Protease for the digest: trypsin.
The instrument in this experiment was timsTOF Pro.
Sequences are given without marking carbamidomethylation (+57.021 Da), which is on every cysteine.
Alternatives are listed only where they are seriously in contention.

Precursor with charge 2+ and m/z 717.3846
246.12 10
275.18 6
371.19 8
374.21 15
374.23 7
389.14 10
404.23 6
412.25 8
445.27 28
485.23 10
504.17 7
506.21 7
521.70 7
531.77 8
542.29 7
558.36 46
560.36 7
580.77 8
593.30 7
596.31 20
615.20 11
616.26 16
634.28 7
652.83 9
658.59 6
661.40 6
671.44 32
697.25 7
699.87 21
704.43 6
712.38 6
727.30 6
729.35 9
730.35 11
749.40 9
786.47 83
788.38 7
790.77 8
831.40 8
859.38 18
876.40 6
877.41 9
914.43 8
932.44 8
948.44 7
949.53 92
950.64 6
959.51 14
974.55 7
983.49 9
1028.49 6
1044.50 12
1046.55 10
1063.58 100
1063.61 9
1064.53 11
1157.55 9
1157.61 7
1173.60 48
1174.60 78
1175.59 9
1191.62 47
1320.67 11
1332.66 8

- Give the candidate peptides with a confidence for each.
  LEQNYDLIANLK - near certain

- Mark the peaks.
  y9 = 1063.58, y8 = 949.53, y7 = 786.47, y10-NH3 = 1174.60, y10-H2O = 1173.60, y10 = 1191.62, y5 = 558.36, y6 = 671.44, y4 = 445.27, y10 2+ = 596.31, b7-NH3 = 859.38, y11 = 1320.67, y9-NH3 = 1046.55, b4 = 485.23, b10-NH3 = 1157.55, LIAN internal = 412.25, b3 = 371.19, y3 = 374.23, b7 = 876.40

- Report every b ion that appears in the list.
  b3, b4 and b7.

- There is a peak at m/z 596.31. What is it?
  The signal at m/z 596.31 corresponds to y10 2+, namely the last 10 residues (QNYDLIANLK), charge 2+.